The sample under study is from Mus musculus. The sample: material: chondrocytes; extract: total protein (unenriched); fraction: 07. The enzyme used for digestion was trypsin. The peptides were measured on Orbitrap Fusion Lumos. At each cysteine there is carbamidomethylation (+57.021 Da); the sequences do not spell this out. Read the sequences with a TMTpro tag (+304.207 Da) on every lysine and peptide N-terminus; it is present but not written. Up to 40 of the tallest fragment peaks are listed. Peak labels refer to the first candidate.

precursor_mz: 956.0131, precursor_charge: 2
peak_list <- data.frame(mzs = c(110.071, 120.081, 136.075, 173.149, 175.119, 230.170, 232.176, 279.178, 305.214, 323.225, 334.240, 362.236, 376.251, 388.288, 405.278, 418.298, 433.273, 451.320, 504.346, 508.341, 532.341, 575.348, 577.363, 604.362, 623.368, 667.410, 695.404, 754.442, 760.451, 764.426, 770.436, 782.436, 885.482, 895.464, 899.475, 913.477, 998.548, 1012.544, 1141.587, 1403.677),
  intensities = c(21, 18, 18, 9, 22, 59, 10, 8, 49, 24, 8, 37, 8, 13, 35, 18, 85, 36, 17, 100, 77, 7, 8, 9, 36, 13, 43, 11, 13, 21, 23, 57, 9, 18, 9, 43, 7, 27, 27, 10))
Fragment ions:
- imm F, 120.081
- imm Y, 136.075
- whole tag, 305.214
- a1, 334.240
- b1, 362.236
- a2, 405.278
- b2, 433.273
- y1, 451.320
- a3, 504.346
- y2, 508.341
- b3, 532.341
- y3, 623.368
- a4, 667.410
- b4, 695.404
- a5, 754.442
- b5-18, 764.426
- y4, 770.436
- b5, 782.436
- a6, 885.482
- b6-18, 895.464
- y5, 899.475
- b6, 913.477
- y6, 998.548
- b7, 1012.544
- b8, 1141.587
- b10, 1403.677
Match: GAVYSMVEFN(+0.98)GK
Chance of being right: 99%
Chemical formula: C74[13C]14H137N15[15N]4O25S
Error: +0.6 ppm
Protein match: DNA damage-binding protein 1 (Ddb1, Q3U1J4)
Location: 868-879
Protein's organism: Mus musculus
Order taken from the database: none